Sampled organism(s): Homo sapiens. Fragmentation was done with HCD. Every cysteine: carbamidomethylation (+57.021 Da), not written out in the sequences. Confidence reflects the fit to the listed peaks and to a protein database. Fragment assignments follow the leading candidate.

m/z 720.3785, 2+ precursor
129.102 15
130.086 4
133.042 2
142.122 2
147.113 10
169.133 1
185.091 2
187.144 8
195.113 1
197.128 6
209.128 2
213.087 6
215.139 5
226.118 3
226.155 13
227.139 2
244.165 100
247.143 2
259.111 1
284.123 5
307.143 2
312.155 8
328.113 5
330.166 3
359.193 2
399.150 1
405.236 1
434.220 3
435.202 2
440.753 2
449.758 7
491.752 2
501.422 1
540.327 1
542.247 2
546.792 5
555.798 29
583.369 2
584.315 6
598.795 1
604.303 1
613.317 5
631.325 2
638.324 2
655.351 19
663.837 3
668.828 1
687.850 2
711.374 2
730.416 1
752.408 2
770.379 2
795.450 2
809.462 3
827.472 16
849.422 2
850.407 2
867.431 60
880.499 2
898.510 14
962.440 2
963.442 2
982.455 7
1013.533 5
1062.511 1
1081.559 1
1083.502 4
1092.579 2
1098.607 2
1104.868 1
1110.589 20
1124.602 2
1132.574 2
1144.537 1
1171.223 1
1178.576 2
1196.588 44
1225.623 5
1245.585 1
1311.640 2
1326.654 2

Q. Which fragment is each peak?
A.
y1 +K	147.11
y2 +P	244.17
y3 +D	359.19
y6 +SRK	730.42
y7 +P	827.47
y8 +A	898.51
y8 2+	449.76
y9 +D	1013.53
y10 +P	1110.59
y10 2+	555.80
y11 +D	1225.62
y11 2+	613.32
y12 +T	1326.65
y12 2+	663.84
b2 +LT	215.14
b3 +D	330.17
b5 +PD	542.25
b10	1081.56
b11 +D	1196.59
b11 2+	598.80
y1-H2O	129.10
y1-NH3	130.09
y2-H2O	226.16
y2-NH3	227.14
y7-H2O	809.46
y7-H2O 2+	405.24
y8-H2O	880.50
y8-H2O 2+	440.75
y10-H2O	1092.58
y10-H2O 2+	546.79
y11-H2O 2+	604.30
b2-H2O	197.13
b3-H2O	312.16
b11-H2O	1178.58
b12-H2O 2+	638.32
a2	187.14
parent-H2O 2+	711.37
int PS	185.09
int DP	213.09
int PDA	284.12
int DPD	328.11
int DPDA	399.15
int PSRKD	584.32

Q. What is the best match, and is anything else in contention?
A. LTDPDAPSRKDPK [very strong]

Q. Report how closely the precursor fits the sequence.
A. Calculated m/z 720.3781 implies an error of +0.6 ppm.